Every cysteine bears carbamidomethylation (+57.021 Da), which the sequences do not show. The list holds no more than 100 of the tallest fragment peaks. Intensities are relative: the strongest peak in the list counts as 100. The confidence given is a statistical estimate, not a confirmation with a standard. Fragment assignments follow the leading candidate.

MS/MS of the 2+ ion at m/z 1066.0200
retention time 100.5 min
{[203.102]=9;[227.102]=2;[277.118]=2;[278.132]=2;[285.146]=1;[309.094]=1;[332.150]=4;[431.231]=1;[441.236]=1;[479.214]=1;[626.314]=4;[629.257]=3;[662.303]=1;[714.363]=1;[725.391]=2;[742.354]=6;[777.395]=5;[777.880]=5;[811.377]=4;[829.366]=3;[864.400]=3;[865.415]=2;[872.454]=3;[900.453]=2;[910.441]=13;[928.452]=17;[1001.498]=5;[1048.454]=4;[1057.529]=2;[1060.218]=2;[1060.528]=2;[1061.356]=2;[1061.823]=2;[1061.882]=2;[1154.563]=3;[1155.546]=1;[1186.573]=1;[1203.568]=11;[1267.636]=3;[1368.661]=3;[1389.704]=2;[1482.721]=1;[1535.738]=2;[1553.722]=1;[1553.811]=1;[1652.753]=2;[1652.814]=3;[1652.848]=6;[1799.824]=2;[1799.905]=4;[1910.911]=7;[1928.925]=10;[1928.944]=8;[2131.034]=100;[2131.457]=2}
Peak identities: 203.102 = y2, 332.150 = y3, 441.236 = internal-PEIT, 479.214 = y4, 626.314 = internal-PEITNA, 629.257 = b5, 714.363 = a6, 742.354 = b6, 777.395 = b14^2, 811.377 = b7-H2O, 864.400 = y8, 900.453 = b16^2, 910.441 = b8-H2O, 928.452 = b8, 1154.563 = b10, 1186.573 = y11-NH3, 1203.568 = y11, 1267.636 = b11, 1368.661 = b12, 1389.704 = y13, 1482.721 = b13, 1535.738 = b14-H2O, 1652.814 = b15, 1799.905 = b16, 1910.911 = b17-H2O, 1928.944 = b17, 2131.034 = precursor
Assignment: AYHEQLSVPEITNAVFEPS
P(correct): 0.99
Not ruled out: -
Modified residues: none; Chemical formula: C96H143N23O32; Calculated monoisotopic mass: 2130.0269 Da; Precursor mass error: -0.7 ppm; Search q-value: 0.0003; Observed mass: 2130.025 Da; Stretches of unproven order: A1-Q5, S7-V8, P9-E10, P18-S19

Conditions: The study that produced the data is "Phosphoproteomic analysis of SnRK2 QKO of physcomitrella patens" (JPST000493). Experimental condition: organism: Physcomitrella patens. The protein sample was treated with trypsin for digestion. Instrument = TripleTOF 5600.